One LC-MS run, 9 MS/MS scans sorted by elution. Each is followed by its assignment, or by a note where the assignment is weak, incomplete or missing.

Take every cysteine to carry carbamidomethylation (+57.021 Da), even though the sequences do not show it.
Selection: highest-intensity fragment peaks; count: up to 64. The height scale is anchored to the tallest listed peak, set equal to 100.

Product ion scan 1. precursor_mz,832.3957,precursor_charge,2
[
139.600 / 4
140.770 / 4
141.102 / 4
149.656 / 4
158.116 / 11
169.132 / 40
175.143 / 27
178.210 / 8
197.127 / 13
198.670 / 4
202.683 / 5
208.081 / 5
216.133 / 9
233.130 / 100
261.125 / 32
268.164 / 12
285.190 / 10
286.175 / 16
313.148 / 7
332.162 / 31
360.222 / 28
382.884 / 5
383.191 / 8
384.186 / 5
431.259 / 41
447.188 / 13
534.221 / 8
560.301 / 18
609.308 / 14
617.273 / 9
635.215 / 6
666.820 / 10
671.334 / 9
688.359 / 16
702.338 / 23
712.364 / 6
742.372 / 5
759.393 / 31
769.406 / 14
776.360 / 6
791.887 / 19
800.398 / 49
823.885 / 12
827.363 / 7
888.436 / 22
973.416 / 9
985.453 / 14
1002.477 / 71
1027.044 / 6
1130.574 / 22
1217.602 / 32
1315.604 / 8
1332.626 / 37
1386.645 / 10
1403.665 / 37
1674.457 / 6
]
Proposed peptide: unidentified

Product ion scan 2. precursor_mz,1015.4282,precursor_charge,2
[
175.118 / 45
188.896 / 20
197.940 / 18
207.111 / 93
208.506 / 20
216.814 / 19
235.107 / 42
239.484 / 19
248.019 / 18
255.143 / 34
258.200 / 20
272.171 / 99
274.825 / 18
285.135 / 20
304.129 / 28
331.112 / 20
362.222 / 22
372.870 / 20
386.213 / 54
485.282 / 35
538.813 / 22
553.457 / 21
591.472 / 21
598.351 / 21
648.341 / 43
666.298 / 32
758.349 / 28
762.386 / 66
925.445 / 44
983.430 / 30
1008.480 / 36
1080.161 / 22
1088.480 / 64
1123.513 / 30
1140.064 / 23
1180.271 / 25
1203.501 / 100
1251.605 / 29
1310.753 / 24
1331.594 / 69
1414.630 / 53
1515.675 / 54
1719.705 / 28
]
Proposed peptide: SFSETM[Oxidation]KDM[Dioxidation]YNYVNPR
Match confidence: probable
Chemical formula: C86H128N22O31S2; Share of listed intensity explained: 64%; Cleavages seen: 11 of 15; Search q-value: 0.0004; From protein: Ribonucleoside-diphosphate reductase (Fjoh_0521, A5FMM0); Protein positions: 92-107; Taxon: Flavobacterium johnsoniae; Residues whose order the peaks leave open: S1-F2, S3-M6
Fragment matches: y(1) at 175.118; a(2) at 207.111; b(2) at 235.107; y(2)-NH3 at 255.143; y(2) at 272.171; b(3)-H2O at 304.129; y(3) at 386.213; y(4) at 485.282; y(5) at 648.341; y(10)^2 at 666.298; y(6) at 762.386; y(7) at 925.445; precursor-CH4SO^2 at 983.430; y(8) at 1088.480; y(9) at 1203.501; y(10) at 1331.594; y(11)-CH4SO at 1414.630; y(12)-CH4SO at 1515.675

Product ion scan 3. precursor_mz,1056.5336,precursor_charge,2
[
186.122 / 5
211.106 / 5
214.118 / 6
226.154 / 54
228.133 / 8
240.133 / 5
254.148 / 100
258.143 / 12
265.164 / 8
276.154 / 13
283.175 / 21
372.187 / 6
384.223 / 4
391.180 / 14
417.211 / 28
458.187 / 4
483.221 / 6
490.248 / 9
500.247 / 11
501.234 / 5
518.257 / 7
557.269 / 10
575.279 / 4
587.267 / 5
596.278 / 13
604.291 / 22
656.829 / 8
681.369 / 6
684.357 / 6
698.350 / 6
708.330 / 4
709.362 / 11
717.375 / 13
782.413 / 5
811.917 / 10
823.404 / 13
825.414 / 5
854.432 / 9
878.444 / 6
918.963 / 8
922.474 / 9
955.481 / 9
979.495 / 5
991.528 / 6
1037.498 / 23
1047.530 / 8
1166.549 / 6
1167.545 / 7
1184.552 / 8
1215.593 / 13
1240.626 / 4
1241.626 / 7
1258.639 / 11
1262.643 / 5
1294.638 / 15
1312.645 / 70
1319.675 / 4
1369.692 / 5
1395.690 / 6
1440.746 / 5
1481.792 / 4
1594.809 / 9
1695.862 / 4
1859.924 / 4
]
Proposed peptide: [Delta:H(2)C(2)]-INYTGPKPPYTHLNVDEK
Match confidence: favoured
Fragment matches: internal NV-CO at 186.122; internal NV at 214.118; a(2) at 226.154; internal LN at 228.133; b(2) at 254.148; y(2)-H2O at 258.143; y(2) at 276.154; internal GPK at 283.175; internal TGPK at 384.223; y(3) at 391.180; b(3) at 417.211; internal NVDE at 458.187; y(4) at 490.248; b(4)-H2O at 500.247; b(4)-NH3 at 501.234; b(4) at 518.257; b(5)-H2O at 557.269; b(5) at 575.279; y(5)-NH3 at 587.267; internal PPYTH at 596.278; y(5) at 604.291; y(11)^2 at 656.829; b(12)^2 at 698.350; internal PPYTHL at 709.362; y(6) at 717.375; b(7)-H2O at 782.413; b(14)^2 at 811.917; y(7) at 854.432; b(16)^2 at 918.963; y(8) at 955.481; precursor-H2O^2 at 1047.530; y(10) at 1215.593; b(11)-H2O at 1240.626; b(11)-H2O iso1 at 1241.626; b(11) at 1258.639; y(11)-H2O at 1294.638; y(11) at 1312.645; b(12) at 1395.690; y(12) at 1440.746; y(14) at 1594.809; y(15) at 1695.862

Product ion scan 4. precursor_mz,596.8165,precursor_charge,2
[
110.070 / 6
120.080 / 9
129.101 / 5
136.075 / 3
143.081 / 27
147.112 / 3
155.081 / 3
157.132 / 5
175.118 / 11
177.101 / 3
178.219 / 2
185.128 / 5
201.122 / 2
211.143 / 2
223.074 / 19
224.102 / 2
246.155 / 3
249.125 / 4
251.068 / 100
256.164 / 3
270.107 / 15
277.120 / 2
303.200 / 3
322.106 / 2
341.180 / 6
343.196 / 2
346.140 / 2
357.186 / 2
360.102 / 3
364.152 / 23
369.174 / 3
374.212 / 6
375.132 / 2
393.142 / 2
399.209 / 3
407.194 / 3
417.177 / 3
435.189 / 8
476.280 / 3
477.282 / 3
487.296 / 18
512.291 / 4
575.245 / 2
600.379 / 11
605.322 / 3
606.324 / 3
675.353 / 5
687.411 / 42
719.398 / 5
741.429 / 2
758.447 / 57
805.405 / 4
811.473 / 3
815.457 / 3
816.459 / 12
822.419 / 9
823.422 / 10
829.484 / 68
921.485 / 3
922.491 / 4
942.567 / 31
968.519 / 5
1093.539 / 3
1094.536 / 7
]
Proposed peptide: SM[Dioxidation]IAASILQAR
Match confidence: probable
Chemical formula: C49H89N15O17S; Share of listed intensity explained: 74%; Cleavages seen: 9 of 10; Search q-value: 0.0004; From protein: Beta-lactamase domain protein (Fjoh_4881, A5FA92); Protein positions: 428-438; Taxon: Flavobacterium johnsoniae; Residues whose order the peaks leave open: S1-M2
Fragment matches: internal AA at 143.081; internal IA-CO at 157.132; y(1) at 175.118; internal IA at 185.128; internal SI at 201.122; a(2) at 223.074; y(2) at 246.155; internal M[Dioxidation]I-CO at 249.125; b(2) at 251.068; internal IAA at 256.164; internal M[Dioxidation]I at 277.120; internal IAAS at 343.196; b(3)-H2O at 346.140; y(3)-NH3 at 357.186; b(3) at 364.152; y(3) at 374.212; a(4) at 407.194; b(4)-H2O at 417.177; b(4) at 435.189; y(4) at 487.296; b(6)-H2O at 575.245; y(5) at 600.379; y(6) at 687.411; y(7) at 758.447; y(8)-H2O at 811.473; y(8) at 829.484; y(9) at 942.567

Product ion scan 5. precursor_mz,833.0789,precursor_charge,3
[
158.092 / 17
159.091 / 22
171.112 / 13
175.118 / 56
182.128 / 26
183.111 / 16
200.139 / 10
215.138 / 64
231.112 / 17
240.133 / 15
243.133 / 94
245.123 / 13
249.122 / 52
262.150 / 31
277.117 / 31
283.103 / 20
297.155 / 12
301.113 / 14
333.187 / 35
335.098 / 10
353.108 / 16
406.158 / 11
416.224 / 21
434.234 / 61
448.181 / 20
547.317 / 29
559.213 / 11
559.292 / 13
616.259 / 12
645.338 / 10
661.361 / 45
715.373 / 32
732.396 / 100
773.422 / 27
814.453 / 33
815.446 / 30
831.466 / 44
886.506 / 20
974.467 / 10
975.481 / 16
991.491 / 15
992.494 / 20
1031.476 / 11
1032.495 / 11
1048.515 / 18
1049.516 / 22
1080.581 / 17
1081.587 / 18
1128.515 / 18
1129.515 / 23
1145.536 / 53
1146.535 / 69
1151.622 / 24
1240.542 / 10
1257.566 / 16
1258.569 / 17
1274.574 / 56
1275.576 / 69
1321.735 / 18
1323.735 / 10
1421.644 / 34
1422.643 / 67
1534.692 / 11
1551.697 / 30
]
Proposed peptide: IGENCM[Oxidation]IGGQVGIAGHLTIGNNVR at M+1
Match confidence: uncertain
Not ruled out: IGEN[Deamidated]CM[Oxidation]IGGQVGIAGHLTIGNNVR (outside chance); IGENCM[Oxidation]IGGQ[Deamidated]VGIAGHLTIGNNVR (outside chance)
From protein: UDP-3-O-acylglucosamine N-acyltransferase (lpxD, A5FFU2); Protein positions: 263-286; Taxon: Flavobacterium johnsoniae
Fragment matches for the leading candidate: y(1)-NH3 at 158.092; b(2) at 171.112; y(1) at 175.118; y(5) at 559.292; y(13)^2 at 661.361; y(7) at 773.422; y(8) at 886.506; y(10) at 1080.581; y(10) iso1 at 1081.587; y(11) at 1151.622; y(13) at 1321.735

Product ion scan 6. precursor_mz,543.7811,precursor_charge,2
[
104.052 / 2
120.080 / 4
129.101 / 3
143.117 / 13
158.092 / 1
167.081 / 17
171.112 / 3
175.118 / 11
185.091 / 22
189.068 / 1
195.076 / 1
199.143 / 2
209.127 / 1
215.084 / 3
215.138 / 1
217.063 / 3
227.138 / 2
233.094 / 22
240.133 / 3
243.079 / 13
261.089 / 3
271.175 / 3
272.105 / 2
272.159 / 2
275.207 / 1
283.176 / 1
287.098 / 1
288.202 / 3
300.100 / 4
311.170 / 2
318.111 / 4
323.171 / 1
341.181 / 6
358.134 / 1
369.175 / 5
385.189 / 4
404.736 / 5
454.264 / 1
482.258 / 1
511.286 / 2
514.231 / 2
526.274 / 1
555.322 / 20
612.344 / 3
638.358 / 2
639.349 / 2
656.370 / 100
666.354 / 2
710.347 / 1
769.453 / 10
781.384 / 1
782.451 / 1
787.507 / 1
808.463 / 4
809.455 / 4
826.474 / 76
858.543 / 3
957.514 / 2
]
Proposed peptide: EMGLTD[Dehydrated]GLIR
Match confidence: probable
Chemical formula: C46H79N13O15S; Share of listed intensity explained: 76%; Cleavages seen: 7 of 9; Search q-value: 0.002; From protein: Cystathionine gamma-synthase (Fjoh_2131, A5FI08); Protein positions: 365-374; Taxon: Flavobacterium johnsoniae; Residues whose order the peaks leave open: D6-L8
Fragment matches: imm. M at 104.052; internal GL-CO at 143.117; y(1)-NH3 at 158.092; internal GL at 171.112; y(1) at 175.118; internal MG at 189.068; internal LT at 215.138; a(2) at 233.094; b(2)-H2O at 243.079; b(2) at 261.089; y(2)-NH3 at 271.175; internal GLT at 272.159; y(2) at 288.202; b(3)-H2O at 300.100; b(3) at 318.111; internal GLTD[Dehydrated] at 369.175; y(8)-H2O^2 at 404.736; b(5)-H2O at 514.231; y(5) at 555.322; y(6)-H2O at 638.358; y(6)-NH3 at 639.349; y(6) at 656.370; y(7) at 769.453; y(8)-H2O at 808.463; y(8)-NH3 at 809.455; y(8) at 826.474; y(9) at 957.514

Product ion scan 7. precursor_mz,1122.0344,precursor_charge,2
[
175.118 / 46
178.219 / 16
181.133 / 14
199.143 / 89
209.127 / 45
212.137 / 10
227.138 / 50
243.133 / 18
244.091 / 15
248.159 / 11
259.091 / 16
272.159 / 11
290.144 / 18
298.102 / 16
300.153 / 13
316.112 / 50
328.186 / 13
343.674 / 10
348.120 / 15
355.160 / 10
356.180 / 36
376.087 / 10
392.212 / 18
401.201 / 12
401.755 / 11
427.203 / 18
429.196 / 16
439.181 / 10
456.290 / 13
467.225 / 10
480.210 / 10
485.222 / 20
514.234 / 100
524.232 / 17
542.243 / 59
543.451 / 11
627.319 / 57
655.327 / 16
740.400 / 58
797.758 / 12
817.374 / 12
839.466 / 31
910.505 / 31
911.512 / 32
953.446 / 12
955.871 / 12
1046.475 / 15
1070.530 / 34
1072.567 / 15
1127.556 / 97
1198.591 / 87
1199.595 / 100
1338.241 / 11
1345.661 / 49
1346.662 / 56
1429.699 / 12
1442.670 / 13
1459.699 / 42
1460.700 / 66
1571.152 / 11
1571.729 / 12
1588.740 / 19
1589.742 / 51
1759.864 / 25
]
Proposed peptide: [Acetyl]-ALEEGLENFAGCAVIISHDR
Match confidence: probable
Chemical formula: C96H151N27O33S; Share of listed intensity explained: 79%; Cleavages seen: 18 of 19; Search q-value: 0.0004; From protein: Energy-dependent translational throttle protein EttA (ettA, A5FFT5); Protein positions: 491-510; Taxon: Flavobacterium johnsoniae; Residues whose order the peaks leave open: A1-L2
Fragment matches: y(1) at 175.118; a(2) at 199.143; b(2)-H2O at 209.127; b(2) at 227.138; internal LE at 243.133; internal EN at 244.091; internal EE at 259.091; y(2) at 290.144; internal EEG-H2O at 298.102; internal EGL at 300.153; internal EEG at 316.112; a(3) at 328.186; b(3) at 356.180; y(3) at 427.203; internal LEEG at 429.196; b(4) at 485.222; y(4) at 514.234; b(5)-H2O at 524.232; b(5) at 542.243; y(5) at 627.319; b(6) at 655.327; y(6) at 740.400; y(7) at 839.466; y(8) at 910.505; y(8) iso1 at 911.512; y(9) at 1070.530; y(10) at 1127.556; y(11) at 1198.591; y(11) iso1 at 1199.595; y(12) at 1345.661; y(12) iso1 at 1346.662; y(13)-NH3 at 1442.670; y(13) at 1459.699; y(13) iso1 at 1460.700; y(14)-NH3 at 1571.729; y(14) at 1588.740

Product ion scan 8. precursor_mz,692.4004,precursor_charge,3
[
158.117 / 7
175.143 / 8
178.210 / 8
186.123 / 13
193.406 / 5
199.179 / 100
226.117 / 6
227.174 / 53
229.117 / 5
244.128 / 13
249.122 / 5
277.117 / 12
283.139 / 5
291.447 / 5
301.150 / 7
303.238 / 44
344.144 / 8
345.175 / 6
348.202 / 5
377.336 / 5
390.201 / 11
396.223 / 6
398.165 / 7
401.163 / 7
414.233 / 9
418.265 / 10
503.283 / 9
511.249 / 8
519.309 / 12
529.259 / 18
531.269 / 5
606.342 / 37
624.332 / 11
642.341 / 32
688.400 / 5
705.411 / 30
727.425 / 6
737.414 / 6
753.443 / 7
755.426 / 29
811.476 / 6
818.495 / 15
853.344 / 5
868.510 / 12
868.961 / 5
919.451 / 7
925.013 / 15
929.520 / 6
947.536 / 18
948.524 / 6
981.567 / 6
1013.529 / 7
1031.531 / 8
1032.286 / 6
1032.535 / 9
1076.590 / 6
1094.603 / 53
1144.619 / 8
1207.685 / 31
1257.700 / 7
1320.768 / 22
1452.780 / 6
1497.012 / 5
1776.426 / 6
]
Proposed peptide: ILLDDGKLIFEIVSTDKK[Dimethyl]
Match confidence: probable
Chemical formula: C96H163N21O29; Share of listed intensity explained: 73%; Cleavages seen: 13 of 17; From protein: Pyruvate kinase (Fjoh_1141, A5FKV1); Protein positions: 124-141; Taxon: Flavobacterium johnsoniae; Residues whose order the peaks leave open: L3-D5, G6-K7
Fragment matches: y(1)-NH3 at 158.117; y(1) at 175.143; internal GK at 186.123; a(2) at 199.179; b(2) at 227.174; internal LD at 229.117; internal DK at 244.128; internal FE-CO at 249.122; internal FE at 277.117; internal DGK at 301.150; y(2) at 303.238; internal LDD at 344.144; internal TDK at 345.175; internal IFE at 390.201; internal LDDG at 401.163; internal DGKL at 414.233; y(3) at 418.265; internal LIFE at 503.283; y(4) at 519.309; y(5) at 606.342; y(6) at 705.411; b(7)-H2O at 737.414; y(13)^2 at 753.443; b(7) at 755.426; y(7) at 818.495; b(8) at 868.510; y(16)^2 at 925.013; y(8)-H2O at 929.520; y(8) at 947.536; y(9)-H2O at 1076.590; y(9) at 1094.603; y(10) at 1207.685; b(11) at 1257.700; y(11) at 1320.768

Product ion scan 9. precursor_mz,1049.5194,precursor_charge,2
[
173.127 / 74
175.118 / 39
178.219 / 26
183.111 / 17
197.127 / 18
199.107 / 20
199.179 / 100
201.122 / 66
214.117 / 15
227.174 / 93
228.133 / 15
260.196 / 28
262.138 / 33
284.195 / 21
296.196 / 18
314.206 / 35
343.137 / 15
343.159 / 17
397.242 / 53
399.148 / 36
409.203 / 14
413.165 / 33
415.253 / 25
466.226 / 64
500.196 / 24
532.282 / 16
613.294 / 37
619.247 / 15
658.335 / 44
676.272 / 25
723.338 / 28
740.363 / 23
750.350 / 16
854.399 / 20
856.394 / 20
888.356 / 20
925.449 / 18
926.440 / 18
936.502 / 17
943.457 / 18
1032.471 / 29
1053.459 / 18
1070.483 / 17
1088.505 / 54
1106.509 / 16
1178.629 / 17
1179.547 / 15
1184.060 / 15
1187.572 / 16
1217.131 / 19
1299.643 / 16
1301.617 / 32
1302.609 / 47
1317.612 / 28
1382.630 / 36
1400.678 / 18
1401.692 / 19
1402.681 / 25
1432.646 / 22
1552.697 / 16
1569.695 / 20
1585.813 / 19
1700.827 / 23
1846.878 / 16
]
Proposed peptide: TVITIHN[Deamidated]GLYQGWFGFDK at M+1
Match confidence: probable
Chemical formula: C100H141N23O27; Share of listed intensity explained: 30%; Cleavages seen: 11 of 17; From protein: Glycogen synthase (glgA, A5FG96); Protein positions: 158-175; Taxon: Flavobacterium johnsoniae; Residues whose order the peaks leave open: T1-V2, G8-Q11, G12-W13, D17-K18
Fragment matches: a(2) at 173.127; b(2)-H2O at 183.111; b(2) at 201.122; y(2) at 262.138; b(3)-H2O at 296.196; b(3) at 314.206; b(4)-H2O at 397.242; y(3) at 409.203; b(4) at 415.253; y(4) at 466.226; y(5) at 613.294; y(7) at 856.394; y(11) at 1317.612; y(12) at 1432.646; y(13) at 1569.695

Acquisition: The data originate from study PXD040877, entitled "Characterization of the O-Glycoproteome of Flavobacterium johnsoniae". Sample organism: Flavobacterium johnsoniae UW101. Conditions of this sample: strain: UW101; material: soluble fraction; extract: SDS-PAGE gel bands, trypsin digest. The protein sample was treated with trypsin for digestion. Instrument = Orbitrap Fusion Lumos.